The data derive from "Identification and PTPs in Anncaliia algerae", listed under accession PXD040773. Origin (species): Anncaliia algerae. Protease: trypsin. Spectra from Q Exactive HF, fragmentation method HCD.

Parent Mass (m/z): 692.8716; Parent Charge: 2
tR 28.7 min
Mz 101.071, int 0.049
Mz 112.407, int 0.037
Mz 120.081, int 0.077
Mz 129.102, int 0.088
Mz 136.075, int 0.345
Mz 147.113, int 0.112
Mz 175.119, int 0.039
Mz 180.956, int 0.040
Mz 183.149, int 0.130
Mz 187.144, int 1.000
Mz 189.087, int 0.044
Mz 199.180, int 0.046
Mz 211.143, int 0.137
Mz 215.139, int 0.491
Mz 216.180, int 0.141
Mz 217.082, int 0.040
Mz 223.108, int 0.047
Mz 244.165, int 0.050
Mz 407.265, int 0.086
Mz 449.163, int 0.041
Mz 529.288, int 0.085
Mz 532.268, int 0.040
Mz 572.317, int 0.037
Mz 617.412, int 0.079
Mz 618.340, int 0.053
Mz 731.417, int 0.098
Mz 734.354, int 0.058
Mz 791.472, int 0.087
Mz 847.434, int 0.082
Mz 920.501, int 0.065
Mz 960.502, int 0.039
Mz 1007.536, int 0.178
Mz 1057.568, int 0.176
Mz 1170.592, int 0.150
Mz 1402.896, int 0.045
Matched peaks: 120.08 (imm. F), 129.10 (y1-18), 136.08 (imm. Y), 147.11 (y1), 183.15 (PI-28 internal), 187.14 (a2), 189.09 (SE-28 internal), 211.14 (PI internal), 215.14 (b2), 217.08 (SE internal), 407.27 (y3), 617.41 (y5), 791.47 (y7), 920.50 (y8), 1007.54 (y9), 1170.59 (y10)
Putative peptide: TLYSESSPIFLK, probability 0.99
Formula: C65H101N13O20
Theoretical neutral mass: 1383.7286 Da
Precursor error: +0.0 ppm
Explained intensity: 72%
Cleavages seen: 7 of 11
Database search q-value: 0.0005
Protein's organism: Anncaliia algerae
Measured neutral mass: 1383.729 Da
Residues the ladder does not order: T1-L2, P8-I9, F10-L11